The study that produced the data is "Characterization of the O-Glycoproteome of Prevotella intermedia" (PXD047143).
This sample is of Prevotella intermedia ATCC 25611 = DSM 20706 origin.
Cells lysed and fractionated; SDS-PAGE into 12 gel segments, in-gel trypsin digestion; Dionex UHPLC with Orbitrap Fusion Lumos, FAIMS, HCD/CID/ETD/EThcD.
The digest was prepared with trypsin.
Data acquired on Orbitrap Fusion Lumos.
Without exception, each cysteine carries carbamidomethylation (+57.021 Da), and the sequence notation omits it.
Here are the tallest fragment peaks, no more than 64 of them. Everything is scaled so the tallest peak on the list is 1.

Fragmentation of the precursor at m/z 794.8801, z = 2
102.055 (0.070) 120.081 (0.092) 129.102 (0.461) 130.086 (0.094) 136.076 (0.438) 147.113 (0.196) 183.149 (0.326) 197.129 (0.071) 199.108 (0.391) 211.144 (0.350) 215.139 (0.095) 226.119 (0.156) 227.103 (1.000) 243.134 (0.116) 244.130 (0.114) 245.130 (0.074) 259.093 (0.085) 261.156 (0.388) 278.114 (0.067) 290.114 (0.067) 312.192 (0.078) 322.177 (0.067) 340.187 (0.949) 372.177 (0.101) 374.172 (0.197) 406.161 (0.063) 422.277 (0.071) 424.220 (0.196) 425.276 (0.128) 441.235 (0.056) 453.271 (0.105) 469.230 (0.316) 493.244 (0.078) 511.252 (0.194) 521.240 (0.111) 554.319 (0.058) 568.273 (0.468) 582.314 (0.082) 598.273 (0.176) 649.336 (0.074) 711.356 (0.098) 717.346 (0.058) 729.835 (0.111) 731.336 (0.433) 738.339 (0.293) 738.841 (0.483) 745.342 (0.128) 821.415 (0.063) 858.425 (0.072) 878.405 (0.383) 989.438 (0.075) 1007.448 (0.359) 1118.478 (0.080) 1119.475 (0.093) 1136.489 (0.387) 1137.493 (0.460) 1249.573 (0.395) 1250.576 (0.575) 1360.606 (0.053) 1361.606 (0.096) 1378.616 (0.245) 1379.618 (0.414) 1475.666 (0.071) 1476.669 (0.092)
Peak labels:
102.06  Imm-E
120.08  Imm-F
129.10  y1-18
130.09  y1-17
136.08  Imm-Y
147.11  y1
183.15  a2
199.11  internal-PE-28
211.14  b2
215.14  internal-EL-28
227.10  internal-PE
243.13  internal-EL
244.13  y2-17
259.09  internal-EE
261.16  y2
278.11  internal-YN
312.19  a3
322.18  b3-18
340.19  b3
372.18  internal-ELE
406.16  internal-EEF
424.22  y3
425.28  a4
453.27  b4
469.23  internal-PELE
493.24  y4-18
511.25  y4
554.32  a5
568.27  y5
582.31  b5
598.27  internal-PELEE
711.36  b6
731.34  y6
738.34  y12^2
738.84  y12^2+i
745.34  internal-PELEEF
858.43  b7
878.41  y7
989.44  y8-18
1007.45  y8
1118.48  y9-18
1119.48  y9-18+i
1136.49  y9
1137.49  y9+i
1249.57  y10
1250.58  y10+i
1360.61  y11-18
1378.62  y11
1475.67  y12
1476.67  y12+i
Candidates:
1. LPELEEFYGSYNK, probability 0.99
Modified residues: none
Chemical formula: C74H105N15O24
Calculated monoisotopic mass: 1587.7457 Da
Mass error: -0.0 ppm
Matched intensity: 88%
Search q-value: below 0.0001